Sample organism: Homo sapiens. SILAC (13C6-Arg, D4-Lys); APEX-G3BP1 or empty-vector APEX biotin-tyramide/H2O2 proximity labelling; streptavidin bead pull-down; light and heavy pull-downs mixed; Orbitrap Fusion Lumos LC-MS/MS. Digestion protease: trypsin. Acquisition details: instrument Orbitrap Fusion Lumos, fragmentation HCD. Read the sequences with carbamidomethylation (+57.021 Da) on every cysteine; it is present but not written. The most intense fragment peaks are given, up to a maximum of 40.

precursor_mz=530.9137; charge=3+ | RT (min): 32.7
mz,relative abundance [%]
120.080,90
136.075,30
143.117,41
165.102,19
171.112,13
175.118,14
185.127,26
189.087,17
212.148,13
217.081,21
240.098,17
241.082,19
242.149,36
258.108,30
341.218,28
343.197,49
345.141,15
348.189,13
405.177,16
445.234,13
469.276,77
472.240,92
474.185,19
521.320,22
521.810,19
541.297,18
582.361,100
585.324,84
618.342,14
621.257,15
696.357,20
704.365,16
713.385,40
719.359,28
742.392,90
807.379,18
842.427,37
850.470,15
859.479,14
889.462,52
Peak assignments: 185.127 [y1], 343.197 [y3], 472.240 [y4], 585.324 [y5], 713.385 [y6], 842.427 [y7], 217.081 [b2], 345.141 [b3], 474.185 [b4], 621.257 [b5], 696.357 [y6-NH3], 348.189 [y6-H2O^2], 189.087 [a2], 240.098 [internal EQ-H2O], 242.149 [internal QL], 258.108 [internal EQ], 405.177 [internal QEF], 120.080 [F immonium]
Interpretation: SEQEFQEQLESAR(+10.01) (99%)
Mods: a heavy SILAC label on R13 | Calculated monoisotopic mass: 1589.7197 Da | Share of listed intensity explained: 49% | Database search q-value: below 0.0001 | Protein: Methylcrotonoyl-CoA carboxylase subunit alpha, mitochondrial (MCCC1, Q96RQ3)